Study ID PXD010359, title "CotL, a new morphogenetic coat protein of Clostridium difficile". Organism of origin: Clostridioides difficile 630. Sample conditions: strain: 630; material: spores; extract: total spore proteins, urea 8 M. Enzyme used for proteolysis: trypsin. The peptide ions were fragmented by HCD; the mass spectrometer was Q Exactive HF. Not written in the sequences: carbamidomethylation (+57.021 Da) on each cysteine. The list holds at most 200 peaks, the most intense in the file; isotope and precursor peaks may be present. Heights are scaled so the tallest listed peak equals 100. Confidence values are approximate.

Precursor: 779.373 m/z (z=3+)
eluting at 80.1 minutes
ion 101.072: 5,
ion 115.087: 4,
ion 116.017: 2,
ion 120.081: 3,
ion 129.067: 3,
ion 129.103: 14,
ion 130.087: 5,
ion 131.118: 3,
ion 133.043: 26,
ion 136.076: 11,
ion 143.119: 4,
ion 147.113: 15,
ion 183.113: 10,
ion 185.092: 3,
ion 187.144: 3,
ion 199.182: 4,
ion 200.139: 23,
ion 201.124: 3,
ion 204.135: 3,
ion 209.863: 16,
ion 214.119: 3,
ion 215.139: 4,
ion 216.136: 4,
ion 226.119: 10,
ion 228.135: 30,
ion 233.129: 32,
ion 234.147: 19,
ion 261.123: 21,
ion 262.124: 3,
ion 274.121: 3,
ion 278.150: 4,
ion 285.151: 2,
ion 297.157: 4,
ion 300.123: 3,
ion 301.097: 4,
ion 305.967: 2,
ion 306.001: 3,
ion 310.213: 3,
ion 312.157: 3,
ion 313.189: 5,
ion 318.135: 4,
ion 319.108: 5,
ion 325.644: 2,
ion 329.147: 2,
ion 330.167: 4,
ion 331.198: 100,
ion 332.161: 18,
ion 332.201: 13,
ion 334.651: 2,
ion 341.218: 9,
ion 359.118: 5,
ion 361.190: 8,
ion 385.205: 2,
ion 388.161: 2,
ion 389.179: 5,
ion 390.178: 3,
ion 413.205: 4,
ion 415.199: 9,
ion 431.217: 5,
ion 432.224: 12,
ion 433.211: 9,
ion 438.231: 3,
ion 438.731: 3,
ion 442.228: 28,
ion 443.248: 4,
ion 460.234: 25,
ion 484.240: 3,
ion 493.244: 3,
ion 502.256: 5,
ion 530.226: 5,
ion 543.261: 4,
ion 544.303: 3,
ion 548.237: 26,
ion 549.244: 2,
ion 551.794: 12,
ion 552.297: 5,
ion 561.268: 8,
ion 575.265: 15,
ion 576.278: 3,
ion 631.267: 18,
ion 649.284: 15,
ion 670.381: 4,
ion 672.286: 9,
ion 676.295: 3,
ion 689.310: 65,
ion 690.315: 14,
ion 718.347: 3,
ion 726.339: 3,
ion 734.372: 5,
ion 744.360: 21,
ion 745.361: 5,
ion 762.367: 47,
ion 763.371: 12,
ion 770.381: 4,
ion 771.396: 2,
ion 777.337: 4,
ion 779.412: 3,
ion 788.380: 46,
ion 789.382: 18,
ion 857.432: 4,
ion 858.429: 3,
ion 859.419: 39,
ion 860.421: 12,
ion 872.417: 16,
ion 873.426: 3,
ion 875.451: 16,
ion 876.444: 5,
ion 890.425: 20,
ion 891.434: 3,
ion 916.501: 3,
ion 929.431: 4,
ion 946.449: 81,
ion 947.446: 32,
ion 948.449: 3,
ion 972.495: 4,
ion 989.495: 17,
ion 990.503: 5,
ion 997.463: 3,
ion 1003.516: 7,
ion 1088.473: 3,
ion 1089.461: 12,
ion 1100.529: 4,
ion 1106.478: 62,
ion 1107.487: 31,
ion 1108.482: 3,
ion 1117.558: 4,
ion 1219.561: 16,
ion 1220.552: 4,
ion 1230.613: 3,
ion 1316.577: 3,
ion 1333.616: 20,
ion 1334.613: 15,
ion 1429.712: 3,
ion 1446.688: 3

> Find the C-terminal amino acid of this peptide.
Lysine, K.

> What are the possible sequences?
GAPYATDTLINLCSAVNDEPSK - 0.99

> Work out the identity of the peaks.
101.072  a2+
129.067  b2+
129.103  y1-H2O+
130.087  y1-NH3+
133.043  immonium C(cam)
136.076  immonium Y
147.113  y1+
185.092  internal PS
187.144  internal TL-CO
200.139  internal IN-CO
214.119  internal VN
215.139  internal TL
216.136  y2-H2O+
226.119  b3+
228.135  internal IN
233.129  internal PY-CO
234.147  y2+
261.123  internal PY
262.124  internal PY isotope
274.121  internal LC
301.097  internal CSA-H2O
312.157  internal DTL-H2O
313.189  y3-H2O+
319.108  internal CSA
329.147  internal VND
330.167  internal DTL
331.198  y3+
332.161  internal APY
332.201  y3+ isotope
341.218  internal LIN
359.118  internal NDE
361.190  a4+
389.179  b4+
431.217  internal TDTL
433.211  internal PYAT
442.228  y4-H2O+
443.248  internal DTLI
460.234  y4+
543.261  b6-H2O+
548.237  internal PYATD
549.244  internal PYATD isotope
561.268  b6+
575.265  y5+
649.284  internal PYATDT
672.286  y6-NH3+
676.295  b7+
689.310  y6+
690.315  y6+ isotope
770.381  y7-H2O+
771.396  y14-H2O++
777.337  b8+
788.380  y7+
789.382  y7+ isotope
859.419  y8+
860.421  y8+ isotope
872.417  b9-H2O+
873.426  b9-H2O+ isotope
890.425  b9+
891.434  b9+ isotope
929.431  y9-NH3+
946.449  y9+
947.446  y9+ isotope
948.449  y9+ 2nd isotope
1003.516  b10+
1088.473  y10-H2O+
1089.461  y10-NH3+
1100.529  b11-NH3+
1106.478  y10+
1107.487  y10+ isotope
1108.482  y10+ 2nd isotope
1117.558  b11+
1219.561  y11+
1316.577  y12-NH3+
1333.616  y12+
1334.613  y12+ isotope
1446.688  y13+

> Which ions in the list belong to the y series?
y1, y2, y3, y4, y5, y6, y7, y8, y9, y10, y11, y12 and y13.

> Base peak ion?
The ion at m/z 331.198 is y3+, corresponding to the last 3 residues (PSK), charge 1+.

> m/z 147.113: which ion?
The signal at m/z 147.113 is annotated y1+: the last residue (K), charge 1+.

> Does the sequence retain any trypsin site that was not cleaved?
Zero.